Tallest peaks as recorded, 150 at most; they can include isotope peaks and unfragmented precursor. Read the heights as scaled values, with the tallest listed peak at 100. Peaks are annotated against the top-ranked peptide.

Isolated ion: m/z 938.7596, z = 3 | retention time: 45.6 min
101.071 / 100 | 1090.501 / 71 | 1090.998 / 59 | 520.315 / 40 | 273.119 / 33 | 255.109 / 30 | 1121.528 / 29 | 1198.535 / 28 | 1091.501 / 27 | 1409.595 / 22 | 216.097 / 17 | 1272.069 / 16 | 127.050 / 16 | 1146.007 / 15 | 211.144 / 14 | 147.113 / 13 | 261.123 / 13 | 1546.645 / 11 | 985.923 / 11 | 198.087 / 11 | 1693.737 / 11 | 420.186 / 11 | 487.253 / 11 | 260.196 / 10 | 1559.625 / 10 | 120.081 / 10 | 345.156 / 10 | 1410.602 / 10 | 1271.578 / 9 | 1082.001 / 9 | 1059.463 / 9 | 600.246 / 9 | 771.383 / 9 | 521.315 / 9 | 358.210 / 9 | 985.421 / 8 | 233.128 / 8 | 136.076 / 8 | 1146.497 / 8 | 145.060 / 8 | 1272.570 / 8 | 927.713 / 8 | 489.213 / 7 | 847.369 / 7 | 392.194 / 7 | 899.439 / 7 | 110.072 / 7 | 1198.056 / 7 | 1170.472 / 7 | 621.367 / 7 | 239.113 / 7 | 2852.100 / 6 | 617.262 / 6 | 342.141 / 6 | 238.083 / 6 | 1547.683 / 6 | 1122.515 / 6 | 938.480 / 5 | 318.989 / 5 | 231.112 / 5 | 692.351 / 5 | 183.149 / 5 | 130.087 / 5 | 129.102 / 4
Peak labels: [(147.113, "y1 +K"), (260.196, "y2 +I"), (520.315, "y4 +PY"), (621.367, "y5 +T"), (1409.595, "y13"), (1546.645, "y14 +H"), (985.421, "y17^2 +FEF"), (1090.501, "y19^2 +PL"), (1198.056, "y21^2 +SQ"), (1271.578, "y22^2 +F"), (145.060, "b2 +GS"), (273.119, "b3 +Q"), (420.186, "b4 +F"), (1121.528, "b10"), (1693.737, "b15"), (847.369, "b15^2"), (129.102, "y1-H2O"), (130.087, "y1-NH3"), (1082.001, "y19-NH3^2"), (1146.007, "y20-NH3^2"), (127.050, "b2-H2O"), (255.109, "b3-H2O"), (489.213, "b5-H2O"), (617.262, "b6-H2O"), (392.194, "a4"), (183.149, "internal-PL-CO"), (198.087, "internal-SQ-H2O"), (211.144, "internal-PL"), (216.097, "internal-SQ"), (233.128, "internal-PY-CO"), (261.123, "internal-PY"), (358.210, "internal-PLF"), (487.253, "internal-PLFE"), (771.383, "internal-PLFEFH"), (101.071, "imm. Q"), (110.072, "imm. H"), (120.081, "imm. F"), (136.076, "imm. Y"), (521.315, "y4 iso1"), (985.923, "y17^2 iso1"), (1090.998, "y19^2 iso1"), (1091.501, "y19^2 iso2"), (1410.602, "y13 iso1")]
Putative IDs:
1. GSQFSQPLFEFHGAC(+57.02)PGC(+57.02)GETPYIK 0.99
Error: -0.3 ppm; Intensity explained: 81%; Residues the ladder does not order: G1-S2, S5-Q6, P7-L8, F9-E10, G13-C15, P16-E20, P22-Y23

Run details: The protease here was trypsin. For these measurements the instrument was Q Exactive HF and fragmentation was done by HCD.